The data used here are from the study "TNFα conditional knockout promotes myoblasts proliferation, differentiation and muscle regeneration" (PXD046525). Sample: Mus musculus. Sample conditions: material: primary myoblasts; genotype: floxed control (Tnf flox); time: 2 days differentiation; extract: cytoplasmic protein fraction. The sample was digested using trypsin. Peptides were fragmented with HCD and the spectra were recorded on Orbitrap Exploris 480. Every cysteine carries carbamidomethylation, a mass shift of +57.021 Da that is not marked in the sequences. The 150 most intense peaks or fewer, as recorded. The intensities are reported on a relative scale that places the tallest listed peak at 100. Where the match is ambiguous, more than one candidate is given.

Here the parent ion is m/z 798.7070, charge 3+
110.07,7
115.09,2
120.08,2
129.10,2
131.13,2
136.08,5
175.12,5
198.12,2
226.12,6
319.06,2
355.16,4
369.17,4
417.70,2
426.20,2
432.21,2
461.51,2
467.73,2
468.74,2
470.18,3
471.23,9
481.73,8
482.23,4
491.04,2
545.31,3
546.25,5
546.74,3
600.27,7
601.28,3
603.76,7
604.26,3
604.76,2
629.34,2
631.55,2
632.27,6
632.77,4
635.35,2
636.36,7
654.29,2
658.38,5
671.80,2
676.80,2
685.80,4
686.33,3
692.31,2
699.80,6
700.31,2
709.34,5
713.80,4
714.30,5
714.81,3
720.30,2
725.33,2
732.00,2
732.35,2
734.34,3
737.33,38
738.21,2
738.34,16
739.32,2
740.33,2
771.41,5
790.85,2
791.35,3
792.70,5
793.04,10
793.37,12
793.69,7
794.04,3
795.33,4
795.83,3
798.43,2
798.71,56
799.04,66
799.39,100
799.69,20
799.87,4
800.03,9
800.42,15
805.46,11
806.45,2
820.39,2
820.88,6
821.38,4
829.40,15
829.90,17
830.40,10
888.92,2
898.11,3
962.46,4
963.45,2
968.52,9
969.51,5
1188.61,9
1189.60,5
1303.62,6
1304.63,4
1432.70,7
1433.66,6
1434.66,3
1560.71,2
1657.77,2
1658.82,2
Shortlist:
1. RAQDEHPQEDGYYFLLQER | secure
Matched intensity: 62% | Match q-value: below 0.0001 | From protein: Unconventional myosin-IXb (Myo9b, Q9QY06) | Organism: Mus musculus | Order taken from the database: R1-D4, Q17-E18
Fragment matches:
175.12,y1
432.21,y3
545.31,y4
658.38,y5
805.46,y6
968.52,y7
1188.61,y9
1303.62,y10
1432.70,y11
1560.71,y12
1657.77,y13
829.40,y13^2
471.23,b4
600.27,b5
737.33,b6
369.17,b6^2
417.70,b7^2
962.46,b8
481.73,b8^2
546.25,b9^2
603.76,b10^2
632.27,b11^2
713.80,b12^2
795.33,b13^2
820.39,y13-H2O^2
820.88,y13-NH3^2
888.92,y14-H2O^2
720.30,b6-NH3
709.34,a6
792.70,precursor-H2O^3
793.04,precursor-NH3^3
798.71,precursor^3
198.12,internal PQ-CO
226.12,internal PQ
355.16,internal PQE
110.07,imm(H)
120.08,imm(F)
136.08,imm(Y)
482.23,b8^2+i
601.28,b5+i
632.77,b11^2+i
714.30,b12^2+i
714.81,b12^2+2i
738.34,b6+i
793.37,precursor-NH3^3+i
795.83,b13^2+i
799.04,precursor^3+i
821.38,y13-NH3^2+i
829.90,y13^2+i
830.40,y13^2+2i
963.45,b8+i
1304.63,y10+i